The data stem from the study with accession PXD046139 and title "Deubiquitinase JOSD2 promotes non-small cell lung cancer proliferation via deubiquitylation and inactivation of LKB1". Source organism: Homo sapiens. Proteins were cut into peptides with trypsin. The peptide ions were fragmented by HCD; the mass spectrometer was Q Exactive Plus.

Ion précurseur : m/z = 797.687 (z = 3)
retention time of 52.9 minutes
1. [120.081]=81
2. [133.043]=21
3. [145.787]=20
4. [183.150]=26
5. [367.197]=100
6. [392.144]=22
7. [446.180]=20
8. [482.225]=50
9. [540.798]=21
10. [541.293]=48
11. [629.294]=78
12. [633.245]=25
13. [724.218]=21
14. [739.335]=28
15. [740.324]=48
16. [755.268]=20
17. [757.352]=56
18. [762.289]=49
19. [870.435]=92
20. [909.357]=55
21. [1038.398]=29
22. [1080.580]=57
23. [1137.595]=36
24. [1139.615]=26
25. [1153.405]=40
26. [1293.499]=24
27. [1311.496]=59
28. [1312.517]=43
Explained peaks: 367.197 = y2 +YK(cam) | 482.225 = y3 +D | 629.294 = y4 +F | 757.352 = y5 +Q | 870.435 = y6 +L | 1080.580 = y8 +PL | 540.798 = y8++ | 1137.595 = y9 +G | 762.289 = b7 | 909.357 = b8 +F | 1038.398 = b9 +E | 1153.405 = b10 +D | 1311.496 = b12 +TG | 739.335 = y5-H2O | 740.324 = y5-NH3 | 446.180 = b8-H2O++ | 1293.499 = b12-H2O | 392.144 = internal FED | 120.081 = Imm-F | 133.043 = Imm-C(cam)
Best candidate: GRDDC(cam)GTFEDTGPLLQFDYK(cam) (60%) or GRDDC(cam)GTFEDTGPLLQFD(cam)YK (5%)
Too few site-determining ions to place the modification firmly.
Measured neutral mass: 2390.039 Da